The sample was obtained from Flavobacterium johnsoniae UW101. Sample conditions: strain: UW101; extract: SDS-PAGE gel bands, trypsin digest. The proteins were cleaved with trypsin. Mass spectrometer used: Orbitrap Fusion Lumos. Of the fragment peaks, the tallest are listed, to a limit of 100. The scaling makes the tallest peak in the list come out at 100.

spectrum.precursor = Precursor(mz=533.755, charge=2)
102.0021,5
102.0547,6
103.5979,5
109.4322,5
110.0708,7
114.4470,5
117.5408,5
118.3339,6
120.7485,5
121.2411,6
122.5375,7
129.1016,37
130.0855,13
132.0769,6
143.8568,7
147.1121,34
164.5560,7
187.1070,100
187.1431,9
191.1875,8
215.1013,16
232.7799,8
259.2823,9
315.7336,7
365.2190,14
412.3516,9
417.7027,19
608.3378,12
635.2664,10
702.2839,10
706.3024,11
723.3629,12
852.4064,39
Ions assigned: 102.0547 is imm. E | 129.1016 is y1-H2O | 130.0855 is y1-NH3 | 147.1121 is y1 | 187.1070 is a2 | 215.1013 is b2 | 365.2190 is y3 | 417.7027 is y7-H2O++ | 608.3378 is y5 | 702.2839 is b6 | 723.3629 is y6 | 852.4064 is y7
Candidate: DVEDKDFAK (confident)
Modifications: none; Chemical formula: C46H71N11O18; Intensity explained: 68%; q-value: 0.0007; Organism: Flavobacterium johnsoniae; Measured neutral mass: 1065.495 Da